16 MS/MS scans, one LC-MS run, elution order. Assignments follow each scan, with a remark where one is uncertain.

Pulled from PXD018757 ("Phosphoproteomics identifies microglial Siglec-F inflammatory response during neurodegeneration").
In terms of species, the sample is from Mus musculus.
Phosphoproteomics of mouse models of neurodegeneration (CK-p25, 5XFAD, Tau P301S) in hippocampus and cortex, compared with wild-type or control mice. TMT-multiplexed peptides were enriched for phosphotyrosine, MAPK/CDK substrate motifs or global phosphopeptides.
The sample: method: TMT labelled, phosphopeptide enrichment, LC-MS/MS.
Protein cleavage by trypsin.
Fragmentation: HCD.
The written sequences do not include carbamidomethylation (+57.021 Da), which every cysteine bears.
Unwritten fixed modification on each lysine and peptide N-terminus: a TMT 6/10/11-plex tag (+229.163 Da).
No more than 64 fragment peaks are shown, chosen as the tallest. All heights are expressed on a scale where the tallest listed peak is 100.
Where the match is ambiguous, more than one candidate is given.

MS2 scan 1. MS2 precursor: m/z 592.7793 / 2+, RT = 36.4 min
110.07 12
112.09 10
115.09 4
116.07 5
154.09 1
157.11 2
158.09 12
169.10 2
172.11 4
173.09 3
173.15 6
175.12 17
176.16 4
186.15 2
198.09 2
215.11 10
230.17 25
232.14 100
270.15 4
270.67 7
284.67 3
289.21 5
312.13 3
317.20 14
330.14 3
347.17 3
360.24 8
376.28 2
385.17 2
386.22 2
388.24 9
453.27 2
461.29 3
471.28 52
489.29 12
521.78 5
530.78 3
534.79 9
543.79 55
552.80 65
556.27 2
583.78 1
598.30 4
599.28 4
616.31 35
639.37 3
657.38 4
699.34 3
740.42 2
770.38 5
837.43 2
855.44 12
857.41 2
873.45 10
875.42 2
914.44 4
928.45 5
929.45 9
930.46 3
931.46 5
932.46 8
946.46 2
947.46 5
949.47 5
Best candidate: SAT(ph)PATDGR
Reliability: 0.99
Formula: C42[13C]4H79N13[15N]O20P; Monoisotopic mass: 1183.5437 Da; Precursor mass error: +0.3 ppm
Annotation: 112.09 (imm. R-NH3), 157.11 (y1-H2O), 158.09 (y1-NH3), 169.10 (internal PA), 173.09 (internal AT), 175.12 (y1), 215.11 (y2-NH3), 230.17 (cleaved tag), 232.14 (y2), 270.15 (internal PAT), 289.21 (a1), 317.20 (b1), 330.14 (y3-NH3), 347.17 (y3), 360.24 (a2), 385.17 (internal PATD), 388.24 (b2), 471.28 (b3-H3PO4), 543.79 (p-H3PO4++), 583.78 (p-H2O++), 598.30 (y6-H2O), 599.28 (y6-NH3), 616.31 (y6), 639.37 (b5-H3PO4), 699.34 (y7-H3PO4), 740.42 (b6-H3PO4), 770.38 (y8-H3PO4), 855.44 (b7-H3PO4)

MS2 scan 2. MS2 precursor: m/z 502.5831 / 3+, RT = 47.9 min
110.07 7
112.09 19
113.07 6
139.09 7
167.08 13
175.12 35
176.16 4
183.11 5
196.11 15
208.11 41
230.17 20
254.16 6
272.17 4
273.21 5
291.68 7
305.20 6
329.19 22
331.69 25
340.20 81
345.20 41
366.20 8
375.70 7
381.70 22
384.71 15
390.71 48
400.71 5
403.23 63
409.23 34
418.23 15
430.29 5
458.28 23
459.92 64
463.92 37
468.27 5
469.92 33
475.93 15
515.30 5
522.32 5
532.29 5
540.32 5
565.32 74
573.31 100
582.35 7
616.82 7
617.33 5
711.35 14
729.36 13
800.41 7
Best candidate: DLDSS(ph)PPRGPR
Reliability: 0.75
Close rivals: DLDS(ph)SPPRGPR 0.20
The peaks do not settle the modification site.
Annotation (top candidate): 112.09 (imm. R-NH3), 175.12 (y1), 230.17 (cleaved tag), 254.16 (y2-H2O), 272.17 (y2), 291.68 (y5++), 329.19 (y3), 331.69 (y6-NH3++), 340.20 (y6++), 345.20 (b1), 418.23 (y8-H3PO4++), 430.29 (a2), 458.28 (b2), 468.27 (y4-NH3), 469.92 (p-H3PO4+++), 532.29 (y10-H3PO4++), 565.32 (y5-NH3), 573.31 (b3), 582.35 (y5), 617.33 (b10-H3PO4++), 729.36 (b5-H3PO4)

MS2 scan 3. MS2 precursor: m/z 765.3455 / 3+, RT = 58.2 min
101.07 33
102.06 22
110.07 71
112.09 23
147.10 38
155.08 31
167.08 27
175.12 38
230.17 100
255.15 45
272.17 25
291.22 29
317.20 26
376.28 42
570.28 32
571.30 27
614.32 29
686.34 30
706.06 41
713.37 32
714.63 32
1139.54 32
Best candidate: SWGS(ph)GGGQEPGGSQAAGGGQPR
Reliability: 0.85
Formula: C88[13C]4H142N30[15N]O36P; Monoisotopic mass: 2293.0076 Da; Precursor mass error: +3.1 ppm
Annotation: 101.07 (imm. Q), 102.06 (imm. E), 112.09 (imm. R-NH3), 175.12 (y1), 230.17 (cleaved tag), 255.15 (y2-NH3), 272.17 (y2), 317.20 (b1), 570.28 (y13++), 571.30 (y6), 686.34 (b5-H3PO4), 713.37 (y8), 1139.54 (y13)

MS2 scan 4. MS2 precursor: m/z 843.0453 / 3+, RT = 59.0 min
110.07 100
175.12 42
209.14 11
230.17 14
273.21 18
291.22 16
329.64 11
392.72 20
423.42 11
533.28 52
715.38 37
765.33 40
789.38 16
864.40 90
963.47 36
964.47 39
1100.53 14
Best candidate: TSDLS(ph)PEGSPM(ox)HVVCSQQSR
Reliability: 0.85
Close rivals: TSDLSPEGS(ph)PM(ox)HVVCSQQSR 0.05
The peaks do not settle the modification site.
Formula: C96[13C]4H165N29[15N]O40PS2; Monoisotopic mass: 2526.1083 Da; Precursor mass error: +2.3 ppm
Annotation (top candidate): 110.07 (imm. H), 175.12 (y1), 230.17 (cleaved tag), 533.28 (b3), 715.38 (b5-H3PO4), 765.33 (y6), 864.40 (y7), 963.47 (y8), 964.47 (y8 13C), 1100.53 (y9)

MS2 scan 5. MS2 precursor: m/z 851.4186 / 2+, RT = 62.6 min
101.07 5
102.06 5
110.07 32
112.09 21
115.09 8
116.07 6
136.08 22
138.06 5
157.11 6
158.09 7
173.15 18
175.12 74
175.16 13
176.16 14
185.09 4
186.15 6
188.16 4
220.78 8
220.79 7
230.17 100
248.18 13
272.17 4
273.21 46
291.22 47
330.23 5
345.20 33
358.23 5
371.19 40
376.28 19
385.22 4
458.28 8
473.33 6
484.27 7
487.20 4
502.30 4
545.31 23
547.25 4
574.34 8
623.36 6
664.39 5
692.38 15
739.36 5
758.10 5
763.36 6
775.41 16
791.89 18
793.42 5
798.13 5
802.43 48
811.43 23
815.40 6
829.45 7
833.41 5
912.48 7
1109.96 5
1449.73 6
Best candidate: DLSFHSNS(ph)EK
Reliability: 0.60
Close rivals: DLSFHS(ph)NSEK 0.40
The peaks do not settle the modification site.
Annotation (top candidate): 102.06 (imm. E), 110.07 (imm. H), 230.17 (cleaved tag), 345.20 (b1), 376.28 (y1), 458.28 (b2), 545.31 (b3), 574.34 (y3-H3PO4), 664.39 (a4), 692.38 (b4), 775.41 (y5-H3PO4), 802.43 (p-H3PO4++), 811.43 (b5-H2O), 829.45 (b5), 912.48 (y6-H3PO4)

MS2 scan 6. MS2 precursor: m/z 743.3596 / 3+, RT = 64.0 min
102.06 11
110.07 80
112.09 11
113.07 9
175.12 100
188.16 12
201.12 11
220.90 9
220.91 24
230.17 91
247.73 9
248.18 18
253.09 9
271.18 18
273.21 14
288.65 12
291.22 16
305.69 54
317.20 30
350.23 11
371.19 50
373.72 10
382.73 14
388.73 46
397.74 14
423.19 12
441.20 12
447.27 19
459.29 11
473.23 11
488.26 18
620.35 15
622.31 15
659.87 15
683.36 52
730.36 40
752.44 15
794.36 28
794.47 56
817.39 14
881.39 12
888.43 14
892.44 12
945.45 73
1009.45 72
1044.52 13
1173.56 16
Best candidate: SM(ox)GTGDSAGVEVPSS(ph)PLRR
Reliability: 0.80
Close rivals: SM(ox)GTGDSAGVEVPS(ph)SPLRR 0.20
The peaks do not settle the modification site.
Annotation (top candidate): 102.06 (imm. E), 112.09 (imm. R-NH3), 175.12 (y1), 230.17 (cleaved tag), 271.18 (y4++), 305.69 (y5-H3PO4++), 317.20 (b1), 397.74 (y7-H3PO4++), 447.27 (y8-H3PO4++), 622.31 (b4), 730.36 (b6-CH4SO), 794.36 (b6), 794.47 (y7-H3PO4), 817.39 (b7-CH4SO), 881.39 (b7), 888.43 (b8-CH4SO), 892.44 (y7), 945.45 (b9-CH4SO), 1009.45 (b9), 1044.52 (b10-CH4SO), 1173.56 (b11-CH4SO)

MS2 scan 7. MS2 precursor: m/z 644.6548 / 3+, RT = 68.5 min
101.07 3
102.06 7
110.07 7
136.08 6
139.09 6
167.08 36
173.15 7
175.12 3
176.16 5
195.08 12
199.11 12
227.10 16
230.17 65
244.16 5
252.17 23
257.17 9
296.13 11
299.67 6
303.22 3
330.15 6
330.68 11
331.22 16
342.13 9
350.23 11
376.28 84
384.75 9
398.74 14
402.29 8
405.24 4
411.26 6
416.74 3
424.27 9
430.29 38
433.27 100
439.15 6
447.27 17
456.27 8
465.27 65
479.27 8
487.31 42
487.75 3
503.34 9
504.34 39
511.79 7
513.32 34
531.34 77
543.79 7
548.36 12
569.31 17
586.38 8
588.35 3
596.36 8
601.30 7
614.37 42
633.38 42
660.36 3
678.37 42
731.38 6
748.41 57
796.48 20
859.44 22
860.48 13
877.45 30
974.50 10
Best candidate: TVTM(ox)IS(ph)PEDEQK
Reliability: 0.99
Formula: C73[13C]8H137N16[15N]2O31PS; Monoisotopic mass: 1930.9365 Da; Precursor mass error: +3.2 ppm
Annotation: 101.07 (imm. Q), 102.06 (imm. E), 199.11 (internal PE-CO), 227.10 (internal PE), 230.17 (cleaved tag), 244.16 (y2-NH3++), 303.22 (a1), 331.22 (b1), 342.13 (internal PED), 376.28 (y1), 402.29 (a2), 430.29 (b2), 487.31 (y2-NH3), 487.75 (y6++), 503.34 (a3), 504.34 (y2), 513.32 (b3-H2O), 531.34 (b3), 614.37 (b4-CH4SO), 633.38 (y3), 660.36 (b4-H2O), 678.37 (b4), 731.38 (y4-NH3), 748.41 (y4), 859.44 (y5-H2O), 860.48 (b6-H3PO4), 877.45 (y5), 974.50 (y6)

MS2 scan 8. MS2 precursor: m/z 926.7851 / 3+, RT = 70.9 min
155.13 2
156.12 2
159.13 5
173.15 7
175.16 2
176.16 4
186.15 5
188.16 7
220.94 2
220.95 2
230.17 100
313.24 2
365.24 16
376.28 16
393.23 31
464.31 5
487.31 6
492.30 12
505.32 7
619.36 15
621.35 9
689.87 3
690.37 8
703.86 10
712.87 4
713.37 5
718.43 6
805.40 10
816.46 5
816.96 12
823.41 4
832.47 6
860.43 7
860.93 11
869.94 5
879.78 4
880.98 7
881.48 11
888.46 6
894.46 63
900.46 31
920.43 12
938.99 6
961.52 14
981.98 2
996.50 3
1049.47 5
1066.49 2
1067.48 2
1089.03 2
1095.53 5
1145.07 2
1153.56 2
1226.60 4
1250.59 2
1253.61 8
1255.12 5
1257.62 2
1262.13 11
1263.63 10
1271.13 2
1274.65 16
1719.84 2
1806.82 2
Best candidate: YVES(ph)DDEKPTDENVNEK
Reliability: 0.99
Formula: C107[13C]12H188N24[15N]3O46P; Monoisotopic mass: 2777.3253 Da; Precursor mass error: +2.9 ppm
Annotation: 230.17 (cleaved tag), 365.24 (a1), 376.28 (y1), 393.23 (b1), 464.31 (a2), 487.31 (y2-H2O), 492.30 (b2), 505.32 (y2), 619.36 (y3), 621.35 (b3), 690.37 (b4-H3PO4), 703.86 (b8-H3PO4++), 718.43 (y4), 805.40 (b5-H3PO4), 816.46 (y10++), 832.47 (y5), 860.43 (b11-H3PO4++), 860.93 (b11-H3PO4++ 13C), 880.98 (y11++), 881.48 (y11++ 13C), 920.43 (b6-H3PO4), 961.52 (y6), 981.98 (b13-H3PO4++), 1049.47 (b7-H3PO4), 1257.62 (y9-NH3), 1274.65 (y9), 1719.84 (b11-H3PO4)

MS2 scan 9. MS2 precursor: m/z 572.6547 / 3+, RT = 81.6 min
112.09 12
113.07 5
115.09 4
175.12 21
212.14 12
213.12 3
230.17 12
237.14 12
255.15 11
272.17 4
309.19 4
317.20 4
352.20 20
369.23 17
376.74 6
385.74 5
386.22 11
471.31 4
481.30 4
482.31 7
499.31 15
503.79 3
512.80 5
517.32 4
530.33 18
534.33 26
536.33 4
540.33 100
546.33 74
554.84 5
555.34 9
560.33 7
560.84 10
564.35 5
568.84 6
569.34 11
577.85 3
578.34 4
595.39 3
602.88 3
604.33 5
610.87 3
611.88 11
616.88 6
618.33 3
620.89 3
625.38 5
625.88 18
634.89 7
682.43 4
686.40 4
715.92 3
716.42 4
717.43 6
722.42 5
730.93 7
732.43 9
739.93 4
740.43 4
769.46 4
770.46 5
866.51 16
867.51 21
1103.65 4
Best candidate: SS(ph)LPRPSSILPPR
Reliability: 0.95
Formula: C70[13C]4H128N20[15N]O23P; Monoisotopic mass: 1714.9334 Da; Precursor mass error: +5.2 ppm
Annotation: 112.09 (imm. R-NH3), 175.12 (y1), 230.17 (cleaved tag), 255.15 (y2-NH3), 272.17 (y2), 317.20 (b1), 352.20 (y3-NH3), 369.23 (y3), 376.74 (b5-H3PO4++), 386.22 (b2-H3PO4), 482.31 (y4), 499.31 (b3-H3PO4), 560.33 (y10++), 568.84 (b9-H3PO4++), 595.39 (y5), 616.88 (y11++), 625.38 (b10-H3PO4++), 682.43 (y6), 769.46 (y7), 866.51 (y8)

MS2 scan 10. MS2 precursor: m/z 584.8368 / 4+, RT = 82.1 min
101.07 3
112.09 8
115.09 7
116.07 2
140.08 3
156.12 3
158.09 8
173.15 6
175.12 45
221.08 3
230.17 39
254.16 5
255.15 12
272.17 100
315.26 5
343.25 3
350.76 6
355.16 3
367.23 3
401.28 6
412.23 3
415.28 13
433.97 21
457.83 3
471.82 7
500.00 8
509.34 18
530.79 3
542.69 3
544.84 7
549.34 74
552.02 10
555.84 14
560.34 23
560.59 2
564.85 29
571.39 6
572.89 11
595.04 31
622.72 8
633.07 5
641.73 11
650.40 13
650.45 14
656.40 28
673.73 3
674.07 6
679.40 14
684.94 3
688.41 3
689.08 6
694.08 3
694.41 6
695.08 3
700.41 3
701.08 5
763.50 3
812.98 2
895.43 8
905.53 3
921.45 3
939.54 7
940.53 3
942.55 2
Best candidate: IKELKPEQETT(ph)PR
Reliability: 0.85
Close rivals: IKELKPEQET(ph)TPR 0.10
The peaks do not settle the modification site.
Formula: C92[13C]12H178N22[15N]3O32P; Monoisotopic mass: 2335.3121 Da; Precursor mass error: +2.6 ppm
Annotation (top candidate): 101.07 (imm. Q), 112.09 (imm. R-NH3), 158.09 (y1-NH3), 175.12 (y1), 230.17 (cleaved tag), 254.16 (y2-H2O), 255.15 (y2-NH3), 272.17 (y2), 315.26 (a1), 343.25 (b1), 350.76 (b2++), 355.16 (internal PEQ), 415.28 (b3++), 433.97 (b5+++), 471.82 (b4++), 509.34 (b7+++), 552.02 (b8+++), 560.34 (p-H3PO4++++), 560.59 (p-H3PO4++++ 13C), 595.04 (b9+++), 650.45 (b5++), 763.50 (b7++)

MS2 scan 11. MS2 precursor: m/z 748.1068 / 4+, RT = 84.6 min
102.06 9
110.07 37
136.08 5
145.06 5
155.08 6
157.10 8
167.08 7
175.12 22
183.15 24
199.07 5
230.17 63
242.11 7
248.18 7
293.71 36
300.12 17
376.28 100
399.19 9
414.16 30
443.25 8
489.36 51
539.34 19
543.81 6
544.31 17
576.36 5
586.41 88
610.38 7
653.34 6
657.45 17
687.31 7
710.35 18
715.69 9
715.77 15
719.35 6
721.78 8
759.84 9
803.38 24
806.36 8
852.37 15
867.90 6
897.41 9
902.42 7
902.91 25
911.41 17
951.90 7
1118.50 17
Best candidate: SGS(ph)EDEMKDADESPGSGDAPLK
Reliability: 0.50
Close rivals: S(ph)GSEDEMKDADESPGSGDAPLK 0.40
The peaks do not settle the modification site.
Annotation (top candidate): 102.06 (imm. E), 145.06 (internal GS), 155.08 (internal PG), 230.17 (cleaved tag), 242.11 (internal SPG), 293.71 (y3++), 376.28 (y1), 414.16 (internal PGSGD), 443.25 (b3-H3PO4), 489.36 (y2), 586.41 (y3), 657.45 (y4), 687.31 (b5-H3PO4), 710.35 (b9-H3PO4++), 803.38 (b11-H3PO4++), 852.37 (b11++), 867.90 (b12-H3PO4++), 911.41 (b13-H3PO4++)

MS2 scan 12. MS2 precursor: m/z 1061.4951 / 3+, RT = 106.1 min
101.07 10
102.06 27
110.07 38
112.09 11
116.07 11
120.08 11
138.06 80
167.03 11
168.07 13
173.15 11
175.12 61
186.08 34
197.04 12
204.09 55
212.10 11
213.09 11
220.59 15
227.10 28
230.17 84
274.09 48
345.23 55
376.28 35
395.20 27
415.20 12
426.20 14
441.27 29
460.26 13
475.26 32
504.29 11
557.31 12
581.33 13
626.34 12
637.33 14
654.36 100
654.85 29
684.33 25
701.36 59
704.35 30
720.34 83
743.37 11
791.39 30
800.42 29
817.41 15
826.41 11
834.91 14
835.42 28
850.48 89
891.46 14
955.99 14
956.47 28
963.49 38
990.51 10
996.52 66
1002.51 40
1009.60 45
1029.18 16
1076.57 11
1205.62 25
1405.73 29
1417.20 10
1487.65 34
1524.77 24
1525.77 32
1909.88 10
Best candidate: AAS(ph)VRQNSATES(ph)ADSIEIYVPEAQTR
Reliability: 0.25
Close rivals: AAS(ph)VRQNS(ph)ATESADSIEIYVPEAQTR 0.25; AAS(ph)VRQNSAT(ph)ESADSIEIYVPEAQTR 0.15; AASVRQNS(ph)ATES(ph)ADSIEIYVPEAQTR 0.10
The peaks do not settle the modification site.
Annotation (top candidate): 101.07 (imm. Q), 102.06 (imm. E), 112.09 (imm. R-NH3), 175.12 (y1), 230.17 (cleaved tag), 441.27 (b3-H3PO4), 475.26 (y4), 684.33 (y6-NH3), 701.36 (y6), 800.42 (y7), 963.49 (y8), 1076.57 (y9), 1205.62 (y10), 1405.73 (y12)

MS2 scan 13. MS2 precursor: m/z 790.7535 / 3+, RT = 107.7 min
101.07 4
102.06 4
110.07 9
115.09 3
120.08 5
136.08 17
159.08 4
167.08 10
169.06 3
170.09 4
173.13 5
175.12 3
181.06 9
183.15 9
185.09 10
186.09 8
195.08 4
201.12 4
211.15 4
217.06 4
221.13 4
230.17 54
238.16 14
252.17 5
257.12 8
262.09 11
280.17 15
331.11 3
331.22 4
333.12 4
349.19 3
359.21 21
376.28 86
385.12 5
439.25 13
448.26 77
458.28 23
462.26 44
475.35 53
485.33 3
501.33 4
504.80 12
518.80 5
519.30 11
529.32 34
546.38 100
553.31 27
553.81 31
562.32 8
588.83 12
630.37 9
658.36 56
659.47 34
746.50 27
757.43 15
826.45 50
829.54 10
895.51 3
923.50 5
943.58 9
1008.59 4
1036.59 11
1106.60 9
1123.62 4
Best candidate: EVAEVS(ph)PLSAANM(ox)SIAVK
Reliability: 0.99
Formula: C94[13C]8H175N22[15N]2O35PS; Monoisotopic mass: 2369.2319 Da; Precursor mass error: +2.8 ppm
Annotation: 102.06 (imm. E), 159.08 (internal SA), 173.13 (internal LS-CO), 183.15 (internal PL-CO), 186.09 (internal AN), 201.12 (internal LS), 211.15 (internal PL), 230.17 (cleaved tag), 257.12 (internal AAN), 262.09 (internal NM(ox)), 331.22 (a1), 333.12 (internal ANM(ox)), 359.21 (b1), 376.28 (y1), 458.28 (b2), 475.35 (y2), 501.33 (a3), 529.32 (b3), 546.38 (y3), 630.37 (a4), 658.36 (b4), 659.47 (y4), 746.50 (y5), 757.43 (b5), 826.45 (b6-H3PO4), 829.54 (y6-CH4SO), 923.50 (b7-H3PO4), 943.58 (y7-CH4SO), 1036.59 (b8-H3PO4), 1123.62 (b9-H3PO4)

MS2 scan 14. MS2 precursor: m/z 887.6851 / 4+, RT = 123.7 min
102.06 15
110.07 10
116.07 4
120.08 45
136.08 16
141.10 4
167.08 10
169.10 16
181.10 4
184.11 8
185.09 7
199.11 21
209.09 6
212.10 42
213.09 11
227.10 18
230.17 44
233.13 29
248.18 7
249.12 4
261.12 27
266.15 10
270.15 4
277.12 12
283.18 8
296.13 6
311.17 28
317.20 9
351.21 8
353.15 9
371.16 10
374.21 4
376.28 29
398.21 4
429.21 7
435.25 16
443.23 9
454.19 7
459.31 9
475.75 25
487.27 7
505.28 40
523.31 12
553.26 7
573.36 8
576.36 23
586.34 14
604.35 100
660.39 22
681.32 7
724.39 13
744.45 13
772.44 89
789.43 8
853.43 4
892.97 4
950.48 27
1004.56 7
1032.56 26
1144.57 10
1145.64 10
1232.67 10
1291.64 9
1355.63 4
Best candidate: STSVPAPYISVT(ph)PDASPNVFEEPESNM(ox)K
Reliability: 0.50
Close rivals: STSVPAPYISVTPDAS(ph)PNVFEEPESNM(ox)K 0.35
The peaks do not settle the modification site.
Annotation (top candidate): 102.06 (imm. E), 120.08 (imm. F), 136.08 (imm. Y), 141.10 (internal PA-CO), 167.08 (internal SP-H2O), 169.10 (internal PA), 184.11 (internal PN-CO), 185.09 (internal SP), 199.11 (internal EP-CO), 209.09 (internal EP-H2O), 212.10 (internal PN), 213.09 (internal PD), 227.10 (internal EP), 230.17 (cleaved tag), 233.13 (internal PY-CO), 249.12 (internal FE-CO), 261.12 (internal PY), 266.15 (internal PAP), 277.12 (internal FE), 311.17 (internal PNV), 317.20 (b1), 371.16 (internal PDAS), 374.21 (internal PYI), 376.28 (y1), 398.21 (internal SPNV), 429.21 (internal PAPY), 459.31 (y2-CH4SO), 475.75 (y6++), 487.27 (b3-H2O), 505.28 (b3), 523.31 (y2), 573.36 (y3-CH4SO), 576.36 (a4), 586.34 (b4-H2O), 604.35 (b4), 660.39 (y4-CH4SO), 724.39 (y4), 744.45 (a6), 772.44 (b6), 789.43 (y5-CH4SO), 853.43 (y5), 950.48 (y6), 1004.56 (a8), 1032.56 (b8), 1144.57 (y8-CH4SO), 1145.64 (b9), 1232.67 (b10), 1291.64 (y9-CH4SO), 1355.63 (y9)

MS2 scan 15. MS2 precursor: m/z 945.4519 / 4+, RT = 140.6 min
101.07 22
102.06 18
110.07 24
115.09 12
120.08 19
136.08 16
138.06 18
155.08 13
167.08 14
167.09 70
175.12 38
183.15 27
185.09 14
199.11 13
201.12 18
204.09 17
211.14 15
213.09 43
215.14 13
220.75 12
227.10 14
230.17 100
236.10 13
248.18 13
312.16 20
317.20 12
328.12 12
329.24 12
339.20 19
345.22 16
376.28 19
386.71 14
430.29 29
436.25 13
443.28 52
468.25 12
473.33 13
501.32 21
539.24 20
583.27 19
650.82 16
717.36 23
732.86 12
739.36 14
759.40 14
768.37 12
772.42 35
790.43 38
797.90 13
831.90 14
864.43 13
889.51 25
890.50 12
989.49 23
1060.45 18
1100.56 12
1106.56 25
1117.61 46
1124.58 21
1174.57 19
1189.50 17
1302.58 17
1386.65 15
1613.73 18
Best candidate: VNPYSVIDIT(ph)PLQEDQPSSPDANTEEEGVGLR
Reliability: 0.55
Close rivals: VNPYSVIDITPLQEDQPSS(ph)PDANTEEEGVGLR 0.25; VNPYSVIDITPLQEDQPS(ph)SPDANTEEEGVGLR 0.05
The peaks do not settle the modification site.
Annotation (top candidate): 101.07 (imm. Q), 102.06 (imm. E), 136.08 (imm. Y), 175.12 (y1), 230.17 (cleaved tag), 329.24 (b1), 339.20 (internal PLQ), 345.22 (y3), 443.28 (b2), 468.25 (internal PLQE), 501.32 (y5), 583.27 (internal PLQED), 759.40 (y7), 772.42 (b5-H2O), 790.43 (b5), 989.49 (y9), 1117.61 (b8), 1174.57 (y11), 1386.65 (y13)

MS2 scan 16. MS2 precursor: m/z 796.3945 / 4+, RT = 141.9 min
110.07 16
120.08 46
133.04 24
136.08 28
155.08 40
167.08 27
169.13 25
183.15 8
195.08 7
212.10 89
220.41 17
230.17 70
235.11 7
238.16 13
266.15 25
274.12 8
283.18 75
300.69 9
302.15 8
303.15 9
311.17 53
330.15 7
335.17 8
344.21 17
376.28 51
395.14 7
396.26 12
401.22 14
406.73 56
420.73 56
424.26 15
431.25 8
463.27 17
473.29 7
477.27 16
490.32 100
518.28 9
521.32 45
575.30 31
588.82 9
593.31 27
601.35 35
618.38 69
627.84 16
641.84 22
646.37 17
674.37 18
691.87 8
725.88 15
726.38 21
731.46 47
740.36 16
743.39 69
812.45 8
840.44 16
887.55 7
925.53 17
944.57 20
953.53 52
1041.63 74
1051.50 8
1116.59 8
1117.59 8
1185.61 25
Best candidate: NSSGVS(ph)PLYS(ph)PVSFCGIPGGVLQNK
Reliability: 0.90
Close rivals: NSSGVS(ph)PLYSPVS(ph)FCGIPGGVLQNK 0.05
The peaks do not settle the modification site.
Formula: C129[13C]8H220N32[15N]2O46P2S; Monoisotopic mass: 3181.5326 Da; Precursor mass error: +5.1 ppm
Annotation (top candidate): 120.08 (imm. F), 133.04 (imm. C(cam)), 136.08 (imm. Y), 155.08 (internal PG), 212.10 (internal PGG), 230.17 (cleaved tag), 235.11 (internal SF), 311.17 (internal PGGV), 344.21 (b1), 376.28 (y1), 395.14 (internal SFC), 424.26 (internal PGGVL), 431.25 (b2), 473.29 (y2-NH3), 490.32 (y2), 518.28 (b3), 521.32 (y8++), 575.30 (b4), 601.35 (y3-NH3), 618.38 (y3), 646.37 (a5), 674.37 (b5), 731.46 (y4), 743.39 (b6-H3PO4), 840.44 (b7-H3PO4), 887.55 (y6), 944.57 (y7), 953.53 (b8-H3PO4), 1041.63 (y8), 1051.50 (b8), 1116.59 (b9-H3PO4), 1117.59 (b9-H3PO4 13C)